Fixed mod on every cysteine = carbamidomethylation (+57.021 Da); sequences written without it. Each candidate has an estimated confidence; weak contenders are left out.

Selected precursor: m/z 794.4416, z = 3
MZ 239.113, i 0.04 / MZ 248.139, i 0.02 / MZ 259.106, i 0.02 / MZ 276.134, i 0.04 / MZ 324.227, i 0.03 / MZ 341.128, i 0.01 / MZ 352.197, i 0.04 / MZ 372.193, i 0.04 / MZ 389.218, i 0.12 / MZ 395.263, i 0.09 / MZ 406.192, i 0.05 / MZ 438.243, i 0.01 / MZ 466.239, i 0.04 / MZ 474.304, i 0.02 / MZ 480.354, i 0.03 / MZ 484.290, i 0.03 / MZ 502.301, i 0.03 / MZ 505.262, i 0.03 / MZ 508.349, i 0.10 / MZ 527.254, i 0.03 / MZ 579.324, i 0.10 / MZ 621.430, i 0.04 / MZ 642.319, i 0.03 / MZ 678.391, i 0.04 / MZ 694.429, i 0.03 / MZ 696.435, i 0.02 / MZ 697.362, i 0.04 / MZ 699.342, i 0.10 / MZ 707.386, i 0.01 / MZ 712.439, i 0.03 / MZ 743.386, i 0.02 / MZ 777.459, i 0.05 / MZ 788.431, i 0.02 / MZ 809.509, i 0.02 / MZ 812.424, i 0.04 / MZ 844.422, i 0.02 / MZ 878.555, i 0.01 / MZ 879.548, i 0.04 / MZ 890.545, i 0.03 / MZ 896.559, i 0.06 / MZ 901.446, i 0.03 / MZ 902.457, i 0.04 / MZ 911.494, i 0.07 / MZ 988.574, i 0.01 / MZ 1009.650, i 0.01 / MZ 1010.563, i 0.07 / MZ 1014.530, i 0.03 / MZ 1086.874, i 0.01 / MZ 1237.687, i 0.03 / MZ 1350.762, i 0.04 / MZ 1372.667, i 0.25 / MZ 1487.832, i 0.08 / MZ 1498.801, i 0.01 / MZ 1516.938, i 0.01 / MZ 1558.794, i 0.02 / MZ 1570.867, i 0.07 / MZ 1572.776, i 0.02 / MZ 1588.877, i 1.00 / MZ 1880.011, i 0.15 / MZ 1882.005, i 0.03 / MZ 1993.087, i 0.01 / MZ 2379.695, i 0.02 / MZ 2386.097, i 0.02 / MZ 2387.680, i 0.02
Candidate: QFLLPLLAIPTCIGFGIHQDK, probability 99%
Theoretical neutral mass: 2380.2977 Da
Mass error: +2.2 ppm
Backbone bonds with an ion: 11 of 20
Source protein: Serine/threonine-protein kinase VRK3 (Vrk3, Q8K3G5)
Residues: 212-232
Organism: Mus musculus
Observed mass: 2380.303 Da
Order not shown by the fragments: Q1-F2, P5-L6, L7-A8, P10-C12, G16-I17, H18-K21
Assigned peaks: 527.254: y4; 697.362: y6; 844.422: y7; 901.446: y8; 1014.530: y9; 1372.667: y12; 743.386: y13^2; 1880.011: y17; 1993.087: y18; 276.134: b2; 389.218: b3; 502.301: b4; 712.439: b6; 896.559: b8; 1009.650: b9; 259.106: b2-NH3; 372.193: b3-NH3; 484.290: b4-H2O; 694.429: b6-H2O; 878.555: b8-H2O; 1350.762: b12-NH3; 248.139: a2; 474.304: a4; 788.431: precursor-H2O^3; 324.227: int. LLP; 395.263: int. PLLA; 508.349: int. PLLAI

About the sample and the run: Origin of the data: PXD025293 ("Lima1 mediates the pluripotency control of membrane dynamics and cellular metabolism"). Sample source (organism): Mus musculus. Experimental condition: treatment: proximity-dependent biotinylation of Lima1 interactors; extract: anti-biotin antibody enrichment of biotinylated peptides. The digest was prepared with trypsin. Measurements were performed with timsTOF Pro as the instrument. Peaks come from MaxQuant's processed lists, in which most multiply charged fragments are given as 1+.